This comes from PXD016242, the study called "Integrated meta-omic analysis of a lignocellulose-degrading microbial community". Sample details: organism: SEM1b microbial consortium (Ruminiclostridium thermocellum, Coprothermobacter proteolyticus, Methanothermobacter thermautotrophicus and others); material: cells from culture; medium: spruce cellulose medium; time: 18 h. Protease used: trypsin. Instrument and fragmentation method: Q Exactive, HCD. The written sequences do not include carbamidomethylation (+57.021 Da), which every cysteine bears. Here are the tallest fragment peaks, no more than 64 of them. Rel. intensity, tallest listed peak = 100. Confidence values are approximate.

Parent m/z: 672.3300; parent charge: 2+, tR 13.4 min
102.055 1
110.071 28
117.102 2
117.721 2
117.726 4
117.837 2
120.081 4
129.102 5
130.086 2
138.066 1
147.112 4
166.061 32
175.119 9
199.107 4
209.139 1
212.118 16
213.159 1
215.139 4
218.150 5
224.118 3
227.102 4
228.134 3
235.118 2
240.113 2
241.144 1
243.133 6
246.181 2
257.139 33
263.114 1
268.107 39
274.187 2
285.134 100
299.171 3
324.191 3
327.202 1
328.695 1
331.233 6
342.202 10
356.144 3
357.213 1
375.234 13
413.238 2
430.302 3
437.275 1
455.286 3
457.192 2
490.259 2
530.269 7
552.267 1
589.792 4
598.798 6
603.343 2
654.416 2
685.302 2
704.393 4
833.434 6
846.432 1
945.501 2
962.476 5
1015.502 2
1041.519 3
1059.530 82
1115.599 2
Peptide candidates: {"FHPEETIDTVR": "almost certain, 99%"}
Chemical formula: C59H90N16O20
Monoisotopic mass: 1342.6517 Da
Matched intensity: 65%
Cleavages seen: 10 of 10
Source protein: Glutamate dehydrogenase (gdhA, L7VIT7)
Species: Thermoclostridium stercorarium
Precursor neutral mass: 1342.645 Da
Order not shown by the fragments: none
Fragment ions:
102.055 1 imm(E)
110.071 28 imm(H)
117.102 2 unknown
117.721 2 unknown
117.726 4 unknown
117.837 2 unknown
120.081 4 imm(F)
129.102 5 unknown
130.086 2 unknown
138.066 1 unknown
147.112 4 unknown
166.061 32 unknown
175.119 9 y1
199.107 4 PE-CO internal
209.139 1 unknown
212.118 16 unknown
213.159 1 unknown
215.139 4 TI internal
218.150 5 unknown
224.118 3 unknown
227.102 4 PE internal
228.134 3 unknown
235.118 2 HP internal
240.113 2 unknown
241.144 1 unknown
243.133 6 unknown
246.181 2 unknown
257.139 33 a2
263.114 1 unknown
268.107 39 unknown
274.187 2 y2
285.134 100 b2
299.171 3 unknown
324.191 3 unknown
327.202 1 unknown
328.695 1 unknown
331.233 6 unknown
342.202 10 unknown
356.144 3 PEE internal
357.213 1 unknown
375.234 13 y3
413.238 2 unknown
430.302 3 unknown
437.275 1 unknown
455.286 3 unknown
457.192 2 PEET internal
490.259 2 y4
530.269 7 y9++
552.267 1 unknown
589.792 4 y10-H2O++
598.798 6 y10++
603.343 2 y5
654.416 2 unknown
685.302 2 PEETID internal
704.393 4 y6
833.434 6 y7
846.432 1 unknown
945.501 2 unknown
962.476 5 y8
1015.502 2 unknown
1041.519 3 y9-H2O
1059.530 82 y9
1115.599 2 unknown
Apparently also in the isolation window: VQAVVDELRGEK, 2+, precursor 671.87. Ions: y1 147.112, b2 228.134, b3 299.171, y7 846.432, y8 945.501, y10 1115.599